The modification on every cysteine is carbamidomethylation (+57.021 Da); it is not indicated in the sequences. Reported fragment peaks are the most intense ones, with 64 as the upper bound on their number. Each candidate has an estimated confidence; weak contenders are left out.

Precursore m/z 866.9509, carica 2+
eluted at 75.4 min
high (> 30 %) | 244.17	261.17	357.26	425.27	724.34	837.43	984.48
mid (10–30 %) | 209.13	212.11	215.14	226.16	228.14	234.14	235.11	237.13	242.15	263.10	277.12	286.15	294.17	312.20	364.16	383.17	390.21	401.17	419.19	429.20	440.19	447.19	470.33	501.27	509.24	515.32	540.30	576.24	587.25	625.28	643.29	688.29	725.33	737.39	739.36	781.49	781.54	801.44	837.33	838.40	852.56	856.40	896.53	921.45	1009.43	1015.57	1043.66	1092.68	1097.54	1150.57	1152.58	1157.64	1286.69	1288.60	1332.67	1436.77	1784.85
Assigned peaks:
244.17  y2
357.26  y3
419.19  a4
447.19  b4
470.33  y4
576.24  b5
837.33  b7
896.53  y8
1157.64  y10
1286.69  y11
Likeliest peptide: [-17.0265]-QTSFENFDPTILLPK
Estimated confidence: 0.90
Competing matches: nothing close
PTMs: cyclisation to pyroglutamate on the N-terminus
Order taken from the database: Q1-F4, N6-F7, D8-I11, P14-K15

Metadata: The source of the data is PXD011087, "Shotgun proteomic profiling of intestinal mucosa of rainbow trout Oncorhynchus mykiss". The biological material was derived from Oncorhynchus mykiss. Recorded for this sample: material: posterior intestinal mucosa; treatment: mock exposure (sterile tryptic soya broth); time: 3 days post exposure; extract: FASP tryptic digest. Digested with trypsin. The peptides were measured on TripleTOF 5600.